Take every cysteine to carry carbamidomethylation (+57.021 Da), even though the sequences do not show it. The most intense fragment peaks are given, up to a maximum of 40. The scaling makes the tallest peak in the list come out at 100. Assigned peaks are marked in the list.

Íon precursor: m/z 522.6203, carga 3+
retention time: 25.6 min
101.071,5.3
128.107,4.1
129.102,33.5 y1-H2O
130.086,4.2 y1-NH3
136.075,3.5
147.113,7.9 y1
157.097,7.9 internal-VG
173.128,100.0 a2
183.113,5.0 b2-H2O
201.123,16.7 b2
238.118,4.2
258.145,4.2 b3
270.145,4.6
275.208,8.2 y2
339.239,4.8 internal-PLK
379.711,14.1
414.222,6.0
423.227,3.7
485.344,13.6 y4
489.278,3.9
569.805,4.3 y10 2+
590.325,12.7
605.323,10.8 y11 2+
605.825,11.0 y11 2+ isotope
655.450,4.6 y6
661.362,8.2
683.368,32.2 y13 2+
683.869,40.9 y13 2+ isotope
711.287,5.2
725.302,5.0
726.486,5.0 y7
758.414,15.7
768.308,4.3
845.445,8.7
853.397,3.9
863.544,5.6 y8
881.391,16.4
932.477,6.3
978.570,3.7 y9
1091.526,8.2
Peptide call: TVGVACDHAGLPLKK (very high)
Modifications: only the fixed ones | Molecular formula: C68H116N20O20S | Calculated mass: 1564.8395 Da | Error: -0.3 ppm | Matched intensity: 69% | Bonds covered: 11 of 14 | Measured neutral mass: 1564.839 Da | Residues whose order the peaks leave open: T1-V2, G10-L11, P12-L13
Probable second peptide in the scan: LSSPATLNSR/2 at m/z 523.28, with 489.278 = y4; 590.325 = y5; 661.362 = y6; 758.414 = y7; 845.445 = y8; 932.477 = y9

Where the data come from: Species sampled: Prevotella intermedia ATCC 25611 = DSM 20706. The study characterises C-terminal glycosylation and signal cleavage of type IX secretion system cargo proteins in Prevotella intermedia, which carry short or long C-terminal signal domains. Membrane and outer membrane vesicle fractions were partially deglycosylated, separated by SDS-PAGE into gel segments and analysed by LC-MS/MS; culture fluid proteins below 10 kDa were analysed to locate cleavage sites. Enzyme: trypsin. Analysis was carried out on Orbitrap Fusion Lumos.